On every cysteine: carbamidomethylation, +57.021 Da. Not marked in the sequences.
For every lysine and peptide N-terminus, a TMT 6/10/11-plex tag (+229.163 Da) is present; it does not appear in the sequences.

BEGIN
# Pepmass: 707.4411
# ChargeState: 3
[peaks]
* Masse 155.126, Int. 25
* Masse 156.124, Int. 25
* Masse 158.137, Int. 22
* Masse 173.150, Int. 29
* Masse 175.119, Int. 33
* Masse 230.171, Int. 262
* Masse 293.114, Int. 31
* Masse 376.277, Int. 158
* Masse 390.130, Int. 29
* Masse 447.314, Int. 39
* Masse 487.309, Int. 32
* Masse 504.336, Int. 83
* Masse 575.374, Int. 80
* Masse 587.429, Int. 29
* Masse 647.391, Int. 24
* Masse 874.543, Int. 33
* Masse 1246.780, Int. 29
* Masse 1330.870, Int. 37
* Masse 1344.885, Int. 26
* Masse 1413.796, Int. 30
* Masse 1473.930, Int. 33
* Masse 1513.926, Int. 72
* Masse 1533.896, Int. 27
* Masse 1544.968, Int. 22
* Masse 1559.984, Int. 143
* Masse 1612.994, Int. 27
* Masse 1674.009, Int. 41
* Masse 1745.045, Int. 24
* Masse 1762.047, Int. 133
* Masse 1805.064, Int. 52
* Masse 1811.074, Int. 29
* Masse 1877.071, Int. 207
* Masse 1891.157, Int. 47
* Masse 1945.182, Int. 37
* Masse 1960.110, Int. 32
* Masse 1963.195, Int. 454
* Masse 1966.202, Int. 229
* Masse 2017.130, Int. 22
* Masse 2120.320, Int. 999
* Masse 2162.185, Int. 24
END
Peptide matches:
1. KASEIKEAEAK | 90%
Molecular formula: C83[13C]16H170N18[15N]4O27; Theoretical neutral mass: 2119.3024 Da; Share of listed intensity explained: 47%; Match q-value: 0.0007; Residues whose order the peaks leave open: A2-E4, I5-K6
Peak assignments:
230.171: intact tag
376.277: y1
447.314: y2
587.429: b1
647.391: y4
874.543: b4
1246.780: y7
1344.885: b6
1473.930: b7
1533.896: y10
1544.968: b8
1674.009: b9
1745.045: b10
2120.320: prec

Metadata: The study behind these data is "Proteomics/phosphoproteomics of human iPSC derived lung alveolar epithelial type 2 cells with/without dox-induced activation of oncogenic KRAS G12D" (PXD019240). Sample origin: Homo sapiens. Conditions of this sample: strain: iPSC line with NKX2-1 GFP and SFTPC tdTomato reporters; material: iPSC-derived alveolar epithelial type 2 cells; genotype: doxycycline-inducible KRAS G12D in AAVS1; extract: whole proteome; tmt mix: doxycycline vs vehicle. Protease for the digest: trypsin. Instrument used: Q Exactive HF-X. The peak lists were processed by MaxQuant, which moves fragments of known charge to their 1+ m/z.